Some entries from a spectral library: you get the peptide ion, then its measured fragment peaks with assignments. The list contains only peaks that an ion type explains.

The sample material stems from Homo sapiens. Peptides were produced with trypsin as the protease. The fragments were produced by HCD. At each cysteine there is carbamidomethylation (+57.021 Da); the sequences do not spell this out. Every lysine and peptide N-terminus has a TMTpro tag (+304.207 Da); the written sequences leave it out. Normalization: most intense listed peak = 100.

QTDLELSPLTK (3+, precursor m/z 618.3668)
183.15 35 int(PL-CO), 211.14 15 int(PL), 305.21 24 whole tag
381.76 14 y4 2+, 433.27 100 b1, 451.32 59 y1
552.37 72 y2, 649.35 72 b3, 665.46 34 y3
762.44 40 b4, 762.51 34 y4, 891.47 76 b5
1004.55 14 b6, 1073.59 18 b7-H2O
Est. probability: 0.99

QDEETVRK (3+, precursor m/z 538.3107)
305.21 72 whole tag, 433.27 46 b1, 451.32 83 y1
468.79 26 y5 2+, 533.31 100 y6 2+, 548.30 79 b2
590.39 51 y2-NH3, 677.34 52 b3, 806.39 45 b4
907.42 28 b5
Est. probability: 0.99

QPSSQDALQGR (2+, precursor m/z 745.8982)
158.09 5 y1-NH3, 175.12 15 y1, 232.14 6 y2
305.22 11 whole tag, 343.17 5 y3-NH3, 360.20 6 y3
400.18 4 int(PSSQ), 405.28 26 a1, 433.27 71 b1
473.28 5 y4, 515.21 13 int(PSSQD), 544.32 93 y5
586.25 7 int(PSSQDA), 617.36 5 b3, 659.35 6 y6
737.39 5 p-NH3 2+, 874.44 7 y8, 947.48 15 b6
961.47 6 y9, 1018.51 10 b7, 1040.51 6 y10-H2O
1041.50 11 y10-NH3, 1058.52 100 y10
Est. probability: 0.99

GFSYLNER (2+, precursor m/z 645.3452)
112.09 15 imm R-NH3, 120.08 13 imm F, 136.08 44 imm Y
158.09 18 y1-NH3, 175.12 100 y1, 305.22 27 whole tag
401.18 16 y3-NH3, 509.31 9 b2, 596.34 25 b3
731.41 9 a4, 759.40 22 b4
Est. probability: 0.99